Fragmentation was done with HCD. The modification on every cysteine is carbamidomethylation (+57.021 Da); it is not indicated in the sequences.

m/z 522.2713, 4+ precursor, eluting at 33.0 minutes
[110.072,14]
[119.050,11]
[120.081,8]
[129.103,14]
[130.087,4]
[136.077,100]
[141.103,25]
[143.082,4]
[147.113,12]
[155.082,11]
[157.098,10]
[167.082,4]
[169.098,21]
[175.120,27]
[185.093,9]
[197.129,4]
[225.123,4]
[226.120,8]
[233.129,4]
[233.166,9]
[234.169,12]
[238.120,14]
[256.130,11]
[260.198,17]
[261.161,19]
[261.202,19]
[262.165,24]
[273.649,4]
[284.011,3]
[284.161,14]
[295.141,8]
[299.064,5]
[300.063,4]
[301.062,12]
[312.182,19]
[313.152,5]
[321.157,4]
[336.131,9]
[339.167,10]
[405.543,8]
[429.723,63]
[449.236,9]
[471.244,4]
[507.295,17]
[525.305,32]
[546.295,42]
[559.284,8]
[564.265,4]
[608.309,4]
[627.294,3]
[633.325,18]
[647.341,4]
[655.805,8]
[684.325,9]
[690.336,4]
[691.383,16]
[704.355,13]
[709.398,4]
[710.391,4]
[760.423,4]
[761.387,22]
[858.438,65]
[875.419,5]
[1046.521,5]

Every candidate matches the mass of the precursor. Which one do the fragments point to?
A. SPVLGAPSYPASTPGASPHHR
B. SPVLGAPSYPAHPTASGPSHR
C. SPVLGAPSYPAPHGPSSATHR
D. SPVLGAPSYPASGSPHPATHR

It is A, SPVLGAPSYPASTPGASPHHR. Ion types: b and y; matched: 18 for A, 9 for B, 9 for C and 9 for D.

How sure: 99%
Matched peaks:
imm(H) 110.072
imm(Y) 136.077
int. AP-CO 141.103
int. PG 155.082
a2 157.098
b2-H2O 167.082
int. AP 169.098
y1 175.120
b2 185.093
int. PV 197.129
y3(2+) 225.123
int. GAP 226.120
int. APS-H2O 238.120
int. APS 256.130
y4(2+) 273.649
b3 284.161
y2 312.182
int. GAPS 313.152
y12(3+) 405.543
y8(2+) 429.723
y3 449.236
y9-H2O(2+) 471.244
b6-H2O 507.295
b6 525.305
y4 546.295
y11(2+) 559.284
y5 633.325
b8-H2O 691.383
y6 704.355
b8 709.398
y7 761.387
y8 858.438
y10 1046.521